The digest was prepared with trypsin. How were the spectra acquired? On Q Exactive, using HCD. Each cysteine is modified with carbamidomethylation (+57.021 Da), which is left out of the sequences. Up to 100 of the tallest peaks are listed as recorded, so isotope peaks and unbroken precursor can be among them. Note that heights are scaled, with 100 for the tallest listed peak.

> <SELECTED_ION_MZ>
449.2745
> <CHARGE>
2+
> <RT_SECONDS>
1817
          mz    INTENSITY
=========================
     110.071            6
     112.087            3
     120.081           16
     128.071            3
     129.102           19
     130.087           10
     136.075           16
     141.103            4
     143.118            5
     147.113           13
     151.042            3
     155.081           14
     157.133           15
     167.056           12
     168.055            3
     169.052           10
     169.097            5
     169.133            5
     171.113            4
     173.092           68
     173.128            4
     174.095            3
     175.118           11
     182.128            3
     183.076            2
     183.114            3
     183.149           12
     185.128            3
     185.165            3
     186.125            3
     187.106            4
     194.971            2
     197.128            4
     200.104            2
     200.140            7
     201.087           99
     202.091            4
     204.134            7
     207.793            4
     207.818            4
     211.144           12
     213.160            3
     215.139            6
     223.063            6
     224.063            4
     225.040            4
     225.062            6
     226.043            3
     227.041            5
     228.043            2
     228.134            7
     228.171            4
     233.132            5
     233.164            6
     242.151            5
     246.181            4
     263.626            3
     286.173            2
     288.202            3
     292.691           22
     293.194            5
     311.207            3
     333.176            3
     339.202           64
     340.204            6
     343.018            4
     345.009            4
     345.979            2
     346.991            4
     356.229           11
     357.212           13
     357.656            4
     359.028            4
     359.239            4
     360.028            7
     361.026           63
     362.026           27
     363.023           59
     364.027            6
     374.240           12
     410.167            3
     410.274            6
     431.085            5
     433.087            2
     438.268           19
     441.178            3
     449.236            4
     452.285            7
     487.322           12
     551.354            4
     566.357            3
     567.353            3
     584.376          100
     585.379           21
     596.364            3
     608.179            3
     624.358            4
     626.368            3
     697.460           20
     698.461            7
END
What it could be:
1. AEIPLQVK: 0.99
Molecular formula: C41H72N10O12
Calculated monoisotopic mass: 896.5331 Da
Precursor mass error: +1.5 ppm
Share of listed intensity explained: 52%
Cleavages seen: 6 of 7
Precursor neutral mass: 896.534 Da
Ion assignments:
147.113,y1
246.181,y2
374.240,y3
487.322,y4
584.376,y5
292.691,y5++
697.460,y6
201.087,b2
129.102,y1-H2O
130.087,y1-NH3
228.171,y2-H2O
356.229,y3-H2O
357.212,y3-NH3
567.353,y5-NH3
183.076,b2-H2O
173.092,a2
286.173,a3
339.202,internal PLQ
438.268,internal PLQV
452.285,internal IPLQ
174.095,a2 isotope
202.091,b2 isotope
293.194,y5++ isotope
340.204,internal PLQ isotope
585.379,y5 isotope
698.461,y6 isotope